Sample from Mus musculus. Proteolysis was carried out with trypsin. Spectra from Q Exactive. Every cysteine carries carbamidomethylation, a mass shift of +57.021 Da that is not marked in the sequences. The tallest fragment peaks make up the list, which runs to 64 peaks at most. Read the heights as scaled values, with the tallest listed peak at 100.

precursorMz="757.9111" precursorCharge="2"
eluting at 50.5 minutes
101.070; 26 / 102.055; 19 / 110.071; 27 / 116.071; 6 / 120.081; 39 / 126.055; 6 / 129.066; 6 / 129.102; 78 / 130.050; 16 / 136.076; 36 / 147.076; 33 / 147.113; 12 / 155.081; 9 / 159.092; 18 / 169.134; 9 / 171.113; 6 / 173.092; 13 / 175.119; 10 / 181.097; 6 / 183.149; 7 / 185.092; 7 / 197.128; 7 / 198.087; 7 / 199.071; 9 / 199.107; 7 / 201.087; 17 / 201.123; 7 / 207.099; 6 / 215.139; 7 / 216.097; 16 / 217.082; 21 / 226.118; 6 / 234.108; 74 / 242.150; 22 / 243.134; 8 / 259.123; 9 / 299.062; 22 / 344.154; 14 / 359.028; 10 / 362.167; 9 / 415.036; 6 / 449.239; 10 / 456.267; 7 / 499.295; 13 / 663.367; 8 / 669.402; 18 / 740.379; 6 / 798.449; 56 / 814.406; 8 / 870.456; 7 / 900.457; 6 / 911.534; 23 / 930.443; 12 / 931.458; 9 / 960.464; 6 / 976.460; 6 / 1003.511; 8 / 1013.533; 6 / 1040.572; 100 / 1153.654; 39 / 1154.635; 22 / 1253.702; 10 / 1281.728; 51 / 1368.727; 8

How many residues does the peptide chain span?
Length: 13 residues.

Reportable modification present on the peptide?
No reportable modification.

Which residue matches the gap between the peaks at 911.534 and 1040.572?
gap=129.038; residue=glutamate (E); residue mass=129.043

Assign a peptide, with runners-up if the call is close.
RTLQGLEIELQSQ
Est. probability: 99%

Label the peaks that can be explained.
immonium Q at 101.070, immonium E at 102.055, y1-18 at 129.066, y1-17 at 130.050, y1 at 147.076, int GL at 171.113, int TL-18 at 197.128, int TL at 215.139, y2-18 at 216.097, y2-17 at 217.082, y2 at 234.108, int LQ at 242.150, int LE at 243.134, y3-18 at 344.154, y3 at 362.167, b8(2+) at 456.267, b4 at 499.295, b6 at 669.402, b7 at 798.449, b8 at 911.534, b9 at 1040.572, b10 at 1153.654, b11 at 1281.728

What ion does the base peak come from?
At m/z 1040.572 the ion is b9, which denotes the first 9 residues (RTLQGLEIE), charge 1+.

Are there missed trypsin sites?
Count: 1. Location: after R1.

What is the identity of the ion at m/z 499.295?
The peak at m/z 499.295 is b4: the first 4 residues (RTLQ), charge 1+.

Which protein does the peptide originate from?
Keratin, type I cytoskeletal 15 (Krt15, Q61414), residues 320 to 332; the same sequence is also encoded elsewhere (other genes: 2).